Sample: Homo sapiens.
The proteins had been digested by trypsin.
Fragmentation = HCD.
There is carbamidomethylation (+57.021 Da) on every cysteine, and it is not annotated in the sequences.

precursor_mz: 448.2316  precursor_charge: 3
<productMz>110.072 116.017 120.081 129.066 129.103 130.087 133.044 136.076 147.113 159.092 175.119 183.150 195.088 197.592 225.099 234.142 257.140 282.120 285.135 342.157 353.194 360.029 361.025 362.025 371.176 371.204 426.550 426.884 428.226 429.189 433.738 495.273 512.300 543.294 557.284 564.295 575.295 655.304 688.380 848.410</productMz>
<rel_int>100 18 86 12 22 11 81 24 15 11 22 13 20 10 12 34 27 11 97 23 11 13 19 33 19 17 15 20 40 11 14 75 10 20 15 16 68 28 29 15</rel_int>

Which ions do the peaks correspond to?
110.07 is immonium H, 285.14 is b2, 120.08 is immonium F, 133.04 is immonium C(cam), 495.27 is b4, 575.30 is y5, 428.23 is y4, 688.38 is y6, 655.30 is b5, 257.14 is a2, 342.16 is int. FGH, 129.10 is y1-H2O, 195.09 is int. GH, 371.18 is int. PIC, 371.20 is y3, 147.11 is y1, 848.41 is y7, 557.28 is y5-H2O, 225.10 is int. HS, 353.19 is y3-H2O, 282.12 is int. GHS, 130.09 is y1-NH3, 429.19 is int. FGHS

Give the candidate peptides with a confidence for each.
HFPICIFGHSK, probability 99%

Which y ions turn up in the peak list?
y1, y3, y4, y5, y6 and y7.

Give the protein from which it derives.
Phosphofurin acidic cluster sorting protein 2 (PACS2, Q86VP3), residues 876 to 886.

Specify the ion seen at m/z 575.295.
The signal at m/z 575.295 corresponds to y5, namely the last 5 residues (FGHSK), charge 1+.